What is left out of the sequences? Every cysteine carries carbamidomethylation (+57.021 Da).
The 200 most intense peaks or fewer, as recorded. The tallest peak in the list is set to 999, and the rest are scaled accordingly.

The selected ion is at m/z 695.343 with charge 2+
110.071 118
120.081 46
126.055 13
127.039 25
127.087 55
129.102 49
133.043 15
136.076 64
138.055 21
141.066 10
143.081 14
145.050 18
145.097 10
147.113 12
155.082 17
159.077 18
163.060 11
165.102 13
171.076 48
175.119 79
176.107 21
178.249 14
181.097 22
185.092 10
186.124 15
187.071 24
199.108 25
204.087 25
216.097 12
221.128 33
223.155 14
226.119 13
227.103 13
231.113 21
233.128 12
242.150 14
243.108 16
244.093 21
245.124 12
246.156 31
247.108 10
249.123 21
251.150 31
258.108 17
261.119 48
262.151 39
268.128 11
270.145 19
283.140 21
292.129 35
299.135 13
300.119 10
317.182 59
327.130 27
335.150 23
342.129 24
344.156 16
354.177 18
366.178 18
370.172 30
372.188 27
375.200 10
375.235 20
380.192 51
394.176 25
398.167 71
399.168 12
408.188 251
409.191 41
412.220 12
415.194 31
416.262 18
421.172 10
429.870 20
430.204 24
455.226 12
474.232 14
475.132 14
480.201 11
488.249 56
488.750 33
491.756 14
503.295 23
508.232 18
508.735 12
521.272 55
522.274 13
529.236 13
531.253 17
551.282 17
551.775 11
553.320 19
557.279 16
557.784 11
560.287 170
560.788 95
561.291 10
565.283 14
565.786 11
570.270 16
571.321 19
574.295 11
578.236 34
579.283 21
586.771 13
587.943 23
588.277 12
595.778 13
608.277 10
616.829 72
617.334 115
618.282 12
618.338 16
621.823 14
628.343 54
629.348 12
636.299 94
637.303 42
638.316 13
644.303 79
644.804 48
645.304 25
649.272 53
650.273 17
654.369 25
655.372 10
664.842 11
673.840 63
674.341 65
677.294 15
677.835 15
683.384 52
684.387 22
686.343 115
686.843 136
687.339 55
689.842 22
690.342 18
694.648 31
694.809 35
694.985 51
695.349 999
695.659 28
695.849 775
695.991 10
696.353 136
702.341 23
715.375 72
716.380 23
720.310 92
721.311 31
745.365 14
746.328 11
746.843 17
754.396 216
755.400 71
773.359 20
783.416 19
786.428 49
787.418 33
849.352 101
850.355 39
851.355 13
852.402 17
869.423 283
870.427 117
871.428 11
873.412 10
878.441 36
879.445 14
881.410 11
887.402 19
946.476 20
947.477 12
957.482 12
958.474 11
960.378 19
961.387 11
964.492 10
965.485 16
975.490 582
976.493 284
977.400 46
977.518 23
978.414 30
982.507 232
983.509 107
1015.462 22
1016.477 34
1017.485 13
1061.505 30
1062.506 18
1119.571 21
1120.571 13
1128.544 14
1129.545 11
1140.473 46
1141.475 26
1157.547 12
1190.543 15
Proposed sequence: (fo)-ELHLDHNQISR
Probability: 0.90
PTMs: formylation on the N-terminus
Formula: C58H92N20O20
Share of listed intensity explained: 52%
Bonds covered: 10 of 10
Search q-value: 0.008
Protein match: Fibromodulin (FMOD, Q06828)
Taxon: Homo sapiens
Fragment annotation: Imm-H at 110.071 | y1+ at 175.119 | internal LH-CO at 223.155 | internal QI at 242.150 | internal NQ at 243.108 | y2-NH3+ at 245.124 | internal LH at 251.150 | y2+ at 262.151 | internal HLD at 366.178 | y3+ at 375.235 | a3+ at 380.192 | b3+ at 408.188 | b3+ 13C at 409.191 | y8++ at 491.756 | y4+ at 503.295 | b8++ at 508.232 | b8++ 13C at 508.735 | b4+ at 521.272 | b4+ 13C at 522.274 | y9-H2O++ at 551.282 | y9-NH3++ at 551.775 | y9++ at 560.287 | y9++ 13C at 560.788 | y9++ 13C2 at 561.291 | y10++ at 616.829 | y5+ at 617.334 | b5-H2O+ at 618.282 | y5+ 13C at 618.338 | b5+ at 636.299 | b5+ 13C at 637.303 | p-H2O++ at 686.343 | p-H2O++ 13C at 686.843 | p-H2O++ 13C2 at 687.339 | p++ at 695.349 | p++ 13C at 695.849 | p++ 13C2 at 696.353 | a6+ at 745.365 | y6+ at 754.396 | y6+ 13C at 755.400 | b6+ at 773.359 | y7-NH3+ at 852.402 | y7+ at 869.423 | y7+ 13C at 870.427 | y7+ 13C2 at 871.428 | b7+ at 887.402 | y8-H2O+ at 964.492 | y8-NH3+ at 965.485 | y8+ at 982.507 | y8+ 13C at 983.509 | b8+ at 1015.462 | y9+ at 1119.571 | y9+ 13C at 1120.571 | b9+ at 1128.544 | b9+ 13C at 1129.545

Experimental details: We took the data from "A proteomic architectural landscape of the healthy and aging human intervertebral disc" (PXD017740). Sample origin: Homo sapiens. The digest was prepared with trypsin. Instrument: Orbitrap Fusion Lumos (fragmentation by HCD).